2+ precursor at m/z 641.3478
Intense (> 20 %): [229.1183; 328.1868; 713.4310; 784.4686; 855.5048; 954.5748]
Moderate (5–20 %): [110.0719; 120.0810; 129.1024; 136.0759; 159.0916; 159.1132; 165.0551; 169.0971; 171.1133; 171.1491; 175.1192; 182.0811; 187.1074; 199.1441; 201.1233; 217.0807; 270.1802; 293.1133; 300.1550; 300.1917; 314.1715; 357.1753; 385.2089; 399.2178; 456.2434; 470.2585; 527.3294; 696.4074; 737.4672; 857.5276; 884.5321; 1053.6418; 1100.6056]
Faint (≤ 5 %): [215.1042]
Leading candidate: VSALRPIFSEY (95%)
Modified residues: none | Molecular formula: C60H92N14O17 | Explained intensity: 14% | Backbone bonds with an ion: 5 of 10 | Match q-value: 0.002 | Cleavage: one end was not made by the enzyme
Marked peaks:
182.0811: y1 +Y
187.1074: b2 +VS
527.3294: b5 +ALR
737.4672: b7 +PI
884.5321: b8 +F
1100.6056: b10 +SE
293.1133: y2-18
169.0971: b2-18
159.1132: a2
120.0810: immonium F
136.0759: immonium Y

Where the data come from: Proteins were digested with trypsin. How were the spectra acquired? On Q Exactive, using HCD.